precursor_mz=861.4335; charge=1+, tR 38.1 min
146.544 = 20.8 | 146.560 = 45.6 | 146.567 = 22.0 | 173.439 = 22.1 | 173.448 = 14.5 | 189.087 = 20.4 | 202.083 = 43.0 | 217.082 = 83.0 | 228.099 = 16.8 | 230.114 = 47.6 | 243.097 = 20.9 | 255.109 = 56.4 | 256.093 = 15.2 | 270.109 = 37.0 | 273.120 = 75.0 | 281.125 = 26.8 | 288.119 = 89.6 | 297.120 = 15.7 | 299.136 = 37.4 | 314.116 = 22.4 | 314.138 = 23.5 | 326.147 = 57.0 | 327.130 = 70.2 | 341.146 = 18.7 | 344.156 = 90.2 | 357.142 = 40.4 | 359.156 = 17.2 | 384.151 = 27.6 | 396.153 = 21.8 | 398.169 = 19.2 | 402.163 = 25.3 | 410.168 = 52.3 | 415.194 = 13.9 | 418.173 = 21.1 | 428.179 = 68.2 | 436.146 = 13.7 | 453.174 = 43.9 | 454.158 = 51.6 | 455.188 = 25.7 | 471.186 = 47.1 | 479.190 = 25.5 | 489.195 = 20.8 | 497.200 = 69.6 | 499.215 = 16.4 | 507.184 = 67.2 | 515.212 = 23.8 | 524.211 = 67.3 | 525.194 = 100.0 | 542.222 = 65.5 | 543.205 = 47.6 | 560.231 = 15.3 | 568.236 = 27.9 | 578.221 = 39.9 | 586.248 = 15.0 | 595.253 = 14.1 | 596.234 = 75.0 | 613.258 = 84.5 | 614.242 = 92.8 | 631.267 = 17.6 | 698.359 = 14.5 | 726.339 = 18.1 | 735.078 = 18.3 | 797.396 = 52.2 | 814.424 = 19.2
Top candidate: SEANSAAIV
Confidence: 99%
Modified residues: none
Molecular formula: C35H60N10O15
Precursor error: +2.6 ppm
Explained intensity: 37%
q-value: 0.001
Source protein: Protein Smaug homolog 2 (SAMD4B, Q5PRF9)
Position in protein: 60-68
Neutral mass: 860.426 Da
Fragment ions:
189.087 → a2
217.082 → b2
230.114 → internal SAA
255.109 → internal ANS-18
273.120 → internal ANS
288.119 → b3
344.156 → internal ANSA
384.151 → b4-18
402.163 → b4
471.186 → b5-18
489.195 → b5
542.222 → b6-18
543.205 → b6-17
560.231 → b6
613.258 → b7-18
614.242 → b7-17
631.267 → b7
726.339 → b8-18

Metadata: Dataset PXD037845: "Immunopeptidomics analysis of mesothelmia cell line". This one is from Homo sapiens. Proteolytic digestion was not part of the sample preparation. Data were collected on Orbitrap Fusion.